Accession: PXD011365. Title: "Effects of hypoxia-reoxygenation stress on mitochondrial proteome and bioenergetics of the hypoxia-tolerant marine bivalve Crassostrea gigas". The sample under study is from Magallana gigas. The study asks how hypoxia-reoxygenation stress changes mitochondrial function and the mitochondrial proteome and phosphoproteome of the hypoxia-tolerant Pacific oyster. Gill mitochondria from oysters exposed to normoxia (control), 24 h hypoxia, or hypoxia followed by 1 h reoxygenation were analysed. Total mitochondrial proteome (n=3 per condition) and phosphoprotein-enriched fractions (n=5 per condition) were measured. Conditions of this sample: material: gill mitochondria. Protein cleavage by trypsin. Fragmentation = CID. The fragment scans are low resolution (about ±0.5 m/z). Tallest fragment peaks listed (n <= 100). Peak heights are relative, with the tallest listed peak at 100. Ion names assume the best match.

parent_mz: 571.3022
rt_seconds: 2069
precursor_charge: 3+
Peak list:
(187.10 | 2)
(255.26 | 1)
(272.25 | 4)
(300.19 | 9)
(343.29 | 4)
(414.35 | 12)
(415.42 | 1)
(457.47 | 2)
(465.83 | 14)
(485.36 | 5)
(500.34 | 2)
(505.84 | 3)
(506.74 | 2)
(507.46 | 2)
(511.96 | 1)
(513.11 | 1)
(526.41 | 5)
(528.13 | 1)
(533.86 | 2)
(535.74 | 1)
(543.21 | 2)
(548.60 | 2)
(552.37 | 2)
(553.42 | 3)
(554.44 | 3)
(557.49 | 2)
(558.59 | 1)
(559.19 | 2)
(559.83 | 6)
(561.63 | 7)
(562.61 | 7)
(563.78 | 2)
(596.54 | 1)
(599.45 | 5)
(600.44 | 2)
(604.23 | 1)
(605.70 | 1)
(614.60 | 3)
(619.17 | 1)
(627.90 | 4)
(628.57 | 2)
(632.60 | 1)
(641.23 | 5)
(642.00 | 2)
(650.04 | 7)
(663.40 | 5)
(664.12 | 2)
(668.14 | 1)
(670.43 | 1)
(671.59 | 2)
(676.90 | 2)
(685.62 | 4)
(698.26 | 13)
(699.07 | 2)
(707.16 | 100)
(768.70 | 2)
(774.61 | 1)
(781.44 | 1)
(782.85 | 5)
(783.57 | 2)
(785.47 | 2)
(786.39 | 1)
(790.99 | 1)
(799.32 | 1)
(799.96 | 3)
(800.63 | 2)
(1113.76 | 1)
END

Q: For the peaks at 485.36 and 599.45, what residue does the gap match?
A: Difference 114.09, in line with asparagine (N) (residue mass 114.04).

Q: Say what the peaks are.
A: 343.29 [y3], 414.35 [y4], 485.36 [y5], 599.45 [y6], 785.47 [y8], 457.47 [y9(2+)], 627.90 [y12(2+)], 663.40 [y13(2+)], 707.16 [y14(2+)], 799.96 [y15(2+)], 300.19 [b2], 557.49 [b10(2+)], 614.60 [b11(2+)], 650.04 [b12(2+)], 685.62 [b13(2+)], 465.83 [y14-H2O(3+)], 698.26 [y14-H2O(2+) or y14-NH3(2+)], 415.42 [y4 isotope], 600.44 [y6 isotope]

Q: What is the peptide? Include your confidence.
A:
1. LWSAQNVKDANAAAPR: 99%

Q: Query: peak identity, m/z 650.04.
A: m/z 650.04 is identified as b12(2+), representing the first 12 residues (LWSAQNVKDANA), charge 2+.

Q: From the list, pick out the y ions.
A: y3, y4, y5, y6, y8, y9, y12, y13, y14 and y15.

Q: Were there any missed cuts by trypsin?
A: Missed sites: 1, after K8.

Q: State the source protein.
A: beta-N-acetylhexosaminidase (A0A8W8HTQ4), residues 550 to 565; it is shared, with other genes numbering 6.